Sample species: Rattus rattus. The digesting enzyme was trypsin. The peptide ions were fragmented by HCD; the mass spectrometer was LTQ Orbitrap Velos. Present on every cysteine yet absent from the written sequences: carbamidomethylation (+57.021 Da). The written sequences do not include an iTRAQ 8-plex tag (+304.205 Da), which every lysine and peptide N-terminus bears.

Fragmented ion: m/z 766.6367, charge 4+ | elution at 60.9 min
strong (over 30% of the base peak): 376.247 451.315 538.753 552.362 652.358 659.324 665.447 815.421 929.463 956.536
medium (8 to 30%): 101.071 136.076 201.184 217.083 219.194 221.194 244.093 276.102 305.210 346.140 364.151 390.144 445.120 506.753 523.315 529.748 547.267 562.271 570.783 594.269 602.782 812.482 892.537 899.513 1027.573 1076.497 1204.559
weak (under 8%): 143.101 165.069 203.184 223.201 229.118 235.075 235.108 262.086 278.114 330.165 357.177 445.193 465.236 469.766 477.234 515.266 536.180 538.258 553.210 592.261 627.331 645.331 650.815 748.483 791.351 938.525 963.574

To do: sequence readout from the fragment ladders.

A neutral mass of 3062.518 Da follows from the precursor at m/z 766.6367 with charge 4+.

Here is the y series, read from the C-terminus and starting from water plus a proton (19.018):
y1 451.315: +432.297 = K(+304.21)
y2 552.362: +101.047 = T
y3 665.447: +113.085 = L/I
y4 812.482: +147.035 = M(+15.99)
y5 899.513: +87.031 = S
y6 956.536: +57.023 = G
y7 1027.573: +71.037 = A
Step from the last y ion to MH+: 2035.95 = a gap that this step does not resolve

We read the b series from the N-terminus, starting from a proton (1.007):
b1 376.247: +375.240 = A with the terminal +304.21
b2 523.315: +147.068 = F
b3 652.358: +129.043 = E
b4 815.421: +163.063 = Y
b5 929.463: +114.042 = N
b6 1076.497: +147.034 = M(+15.99)
b7 1204.559: +128.062 = Q

b 1204.559 plus y 1027.573 differs from the neutral mass plus two protons by 832.40 = a gap that this step does not resolve

Sequence with mass gaps: AFEYNM(+15.99)Q[832.40 Da]AGSM(+15.99)LTK. L stands for leucine or isoleucine, which have the same mass.

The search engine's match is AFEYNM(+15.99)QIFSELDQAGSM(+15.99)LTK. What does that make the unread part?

Gap 832.40 -> IFSELDQ (832.397)
The peptide's calculated mass is 3062.519 Da.

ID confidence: 0.99
Peak identities: Imm-Q at 101.07, Imm-Y at 136.08, int(SE) at 217.08, int(LD) at 229.12, int(SM(+15.99)) at 235.08, int(FS) at 235.11, int(DQ) at 244.09, int(NM(+15.99)) at 262.09, int(M(+15.99)Q) at 276.10, int(YN) at 278.11, whole tag at 305.21, int(SEL) at 330.17, int(FSE-H2O) at 346.14, int(LDQ) at 357.18, int(FSE) at 364.15, b1 at 376.25, int(NM(+15.99)Q) at 390.14, int(SELD) at 445.19, y1 at 451.32, y6-H2O^2+ at 469.77, int(IFSE) at 477.23, b2 at 523.32, y2 at 552.36, int(YNM(+15.99)Q) at 553.21, b3 at 652.36, y3 at 665.45, y4-CH4SO at 748.48, y4 at 812.48, b4 at 815.42, y6-CH4SO at 892.54, y5 at 899.51, b5 at 929.46, y6-H2O at 938.53, y6 at 956.54, y7-CH4SO at 963.57, y7 at 1027.57, b6 at 1076.50, b7 at 1204.56